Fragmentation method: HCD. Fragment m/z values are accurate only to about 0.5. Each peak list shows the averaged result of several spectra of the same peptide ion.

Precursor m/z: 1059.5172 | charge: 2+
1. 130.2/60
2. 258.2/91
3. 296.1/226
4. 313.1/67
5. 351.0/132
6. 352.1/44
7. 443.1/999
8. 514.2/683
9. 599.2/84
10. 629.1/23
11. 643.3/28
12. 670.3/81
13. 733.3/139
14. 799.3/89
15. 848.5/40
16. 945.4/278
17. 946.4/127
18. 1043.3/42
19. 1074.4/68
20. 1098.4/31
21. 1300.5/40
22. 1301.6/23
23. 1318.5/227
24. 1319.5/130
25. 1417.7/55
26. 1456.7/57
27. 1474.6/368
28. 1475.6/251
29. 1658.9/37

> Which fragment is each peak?
130.2 y1-NH3; 258.2 y2-H2O; 296.1 b3-NH3; 313.1 b3; 443.1 b4-NH3; 514.2 b5-NH3; 733.3 y6; 848.5 y7; 945.4 y8; 946.4 y8 isotope; 1074.4 y9; 1300.5 y11-H2O; 1301.6 y11-H2O isotope; 1318.5 y11; 1319.5 y11 isotope; 1417.7 y12; 1456.7 y13-H2O; 1474.6 y13; 1475.6 y13 isotope

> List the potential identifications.
1) QAIM[Oxidation]AIGVDEEPDKDTLEK, probability 99%

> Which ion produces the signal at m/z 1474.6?
At m/z 1474.6 the ion is y13, which denotes the last 13 residues (GVDEEPDKDTLEK), charge 1+.

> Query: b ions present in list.
b3.

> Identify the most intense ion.
Assignment for m/z 443.1: b4-NH3, i.e. the first 4 residues (QAIM), charge 1+ after loss of ammonia.